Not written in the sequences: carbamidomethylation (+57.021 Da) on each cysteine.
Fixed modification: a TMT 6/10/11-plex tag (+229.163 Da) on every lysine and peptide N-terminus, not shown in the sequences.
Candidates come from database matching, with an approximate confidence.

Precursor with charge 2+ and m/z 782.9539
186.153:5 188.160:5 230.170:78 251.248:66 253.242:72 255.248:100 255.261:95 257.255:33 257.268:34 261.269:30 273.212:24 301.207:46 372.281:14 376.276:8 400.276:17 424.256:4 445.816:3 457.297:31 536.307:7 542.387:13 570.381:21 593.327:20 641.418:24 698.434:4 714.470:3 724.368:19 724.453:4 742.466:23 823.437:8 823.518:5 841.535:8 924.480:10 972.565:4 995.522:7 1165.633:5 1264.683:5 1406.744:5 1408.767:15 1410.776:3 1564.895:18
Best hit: AVGLATVMGCK
Certainty: very high
Not ruled out: none found
Mods: only the fixed ones
Mass error: +3.2 ppm
Intensity explained: 46%
Backbone bonds with an ion: 10 of 10
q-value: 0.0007
From protein: Alcohol dehydrogenase 1-like (A0A3Q2GMJ4)
Location: 203-213
Protein's organism: Cyprinodon variegatus
Precursor neutral mass: 1563.893 Da
Fragment assignments:
230.170	whole tag
273.212	a1
301.207	b1
372.281	a2
376.276	y1
400.276	b2
457.297	b3
536.307	y2
542.387	a4
570.381	b4
593.327	y3
641.418	b5
714.470	a6
724.368	y4
724.453	b6-H2O
742.466	b6
823.437	y5
823.518	b7-H2O
841.535	b7
924.480	y6
995.522	y7
1165.633	y9
1564.895	precursor

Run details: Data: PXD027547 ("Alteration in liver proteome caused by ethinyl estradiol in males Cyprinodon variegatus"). Origin (species): Cyprinodon variegatus. Experimental condition: run type: fraction series; material: liver; sex: male; TMT mix: 5 ethinyl estradiol 100 ng/L pools and 5 solvent control (DMSO) pools; time: 7 days exposure. Protease for the digest: trypsin. Mass spectrometer: LTQ Orbitrap Elite.